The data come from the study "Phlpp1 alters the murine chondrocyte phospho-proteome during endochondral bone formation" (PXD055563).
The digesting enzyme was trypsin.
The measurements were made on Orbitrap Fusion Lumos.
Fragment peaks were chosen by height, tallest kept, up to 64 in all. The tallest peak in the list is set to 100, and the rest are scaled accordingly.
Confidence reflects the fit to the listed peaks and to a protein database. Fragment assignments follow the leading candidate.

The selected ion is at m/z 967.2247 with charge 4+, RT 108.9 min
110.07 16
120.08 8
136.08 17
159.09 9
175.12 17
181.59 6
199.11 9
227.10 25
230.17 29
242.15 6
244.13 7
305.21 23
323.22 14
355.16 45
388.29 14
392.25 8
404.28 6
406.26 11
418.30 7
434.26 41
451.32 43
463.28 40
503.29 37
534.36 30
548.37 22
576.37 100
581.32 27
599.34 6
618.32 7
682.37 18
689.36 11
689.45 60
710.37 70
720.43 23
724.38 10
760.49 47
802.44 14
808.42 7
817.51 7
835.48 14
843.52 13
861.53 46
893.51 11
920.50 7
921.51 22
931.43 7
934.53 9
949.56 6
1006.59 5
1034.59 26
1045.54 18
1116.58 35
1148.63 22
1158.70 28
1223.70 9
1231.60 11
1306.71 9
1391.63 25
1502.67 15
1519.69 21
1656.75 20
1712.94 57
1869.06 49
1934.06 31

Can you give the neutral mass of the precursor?
3864.870 Da = 4 × (m/z − 1.00728).

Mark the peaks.
y1 = 175.12, y4 = 503.29, y5 = 618.32, y6 = 689.36, y7 = 802.44, y9 = 1045.54, y10 = 1116.58, y11 = 1231.60, y12 = 1391.63, y13 = 1519.69, y14 = 1656.75, b1 = 392.25, b2 = 463.28, b3 = 576.37, b4 = 689.45, b5 = 760.49, b6 = 861.53, y13-NH3 = 1502.67, b6-H2O = 843.52, a3 = 548.37, internal TP = 199.11, internal PE = 227.10, internal QL = 242.15, internal PEQ = 355.16, imm. H = 110.07, imm. F = 120.08, imm. Y = 136.08, imm. W = 159.09, whole tag = 305.21

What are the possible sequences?
[+304.2071]-SAIIATPEQLQAAYEDGFHQC[+57.0215]DAGWLADQTVR
ID confidence: 0.99

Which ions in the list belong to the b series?
b1, b2, b3, b4, b5 and b6.

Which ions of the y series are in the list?
y1, y4, y5, y6, y7, y9, y10, y11, y12, y13 and y14.

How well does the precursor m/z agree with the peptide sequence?
Calculated m/z: 967.2248; error: -0.1 ppm.